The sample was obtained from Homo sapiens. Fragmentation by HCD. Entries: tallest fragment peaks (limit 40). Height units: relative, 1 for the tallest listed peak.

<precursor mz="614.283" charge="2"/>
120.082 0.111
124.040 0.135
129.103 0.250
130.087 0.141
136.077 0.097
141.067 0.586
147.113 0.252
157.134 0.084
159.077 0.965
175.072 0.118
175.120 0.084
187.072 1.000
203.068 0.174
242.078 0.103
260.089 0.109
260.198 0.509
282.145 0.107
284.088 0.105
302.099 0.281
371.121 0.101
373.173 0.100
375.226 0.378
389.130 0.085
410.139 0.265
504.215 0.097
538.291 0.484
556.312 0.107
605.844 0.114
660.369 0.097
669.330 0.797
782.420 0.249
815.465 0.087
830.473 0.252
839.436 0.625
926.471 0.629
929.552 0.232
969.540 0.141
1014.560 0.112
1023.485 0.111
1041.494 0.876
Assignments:
mz,ion
187.072,b2
159.077,a2
1041.494,y9
669.330,y5
926.471,y8
839.436,y7
260.198,y2
538.291,y4
375.226,y3
302.099,b3
410.139,int MYD
147.113,y1
129.103,y1-H2O
782.420,y6
203.068,int DS
130.087,y1-NH3
175.072,int DS-CO
1023.485,y9-H2O
260.089,int DSG
284.088,b3-H2O
242.078,int DSG-H2O
371.121,b4-H2O
373.173,int DSGL
136.077,imm Y
389.130,b4
Candidate peptides:
1) GEDSGLMYDLK [99%]
Modified residues: none; Calculated monoisotopic mass: 1226.5489 Da; Bond coverage: 9 of 10; Species: Homo sapiens; Measured neutral mass: 1226.551 Da; Order taken from the database: G1-E2